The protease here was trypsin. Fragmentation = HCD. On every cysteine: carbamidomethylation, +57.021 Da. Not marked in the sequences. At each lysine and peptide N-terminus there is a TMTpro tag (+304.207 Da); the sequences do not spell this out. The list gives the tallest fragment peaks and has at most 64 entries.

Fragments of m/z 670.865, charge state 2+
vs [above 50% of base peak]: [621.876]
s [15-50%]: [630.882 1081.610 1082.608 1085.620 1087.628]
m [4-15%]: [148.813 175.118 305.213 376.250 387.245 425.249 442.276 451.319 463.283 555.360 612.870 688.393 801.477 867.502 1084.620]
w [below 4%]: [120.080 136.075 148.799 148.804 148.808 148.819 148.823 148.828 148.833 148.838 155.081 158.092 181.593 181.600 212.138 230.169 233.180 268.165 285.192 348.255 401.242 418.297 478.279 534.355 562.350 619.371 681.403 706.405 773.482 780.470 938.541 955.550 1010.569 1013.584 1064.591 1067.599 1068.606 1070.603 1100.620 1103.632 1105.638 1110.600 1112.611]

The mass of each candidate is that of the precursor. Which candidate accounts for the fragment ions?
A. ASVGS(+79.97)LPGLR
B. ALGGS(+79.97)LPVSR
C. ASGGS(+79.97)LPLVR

The answer is ASVGS(+79.97)LPGLR, option A. Matched ions (b and y): 7 for A, 2 for B and 3 for C.

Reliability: very high
Labelled peaks:
155.081  int PG
158.092  y1-NH3
175.118  y1
268.165  int LPG
305.213  whole tag
348.255  a1
376.250  b1
425.249  y4-NH3
442.276  y4
463.283  b2
534.355  a3
555.360  y5
562.350  b3
619.371  b4
621.876  prec-H3PO4++
681.403  y7-H3PO4
688.393  b5-H3PO4
780.470  y8-H3PO4
801.477  b6-H3PO4
867.502  y9-H3PO4
955.550  b8-H3PO4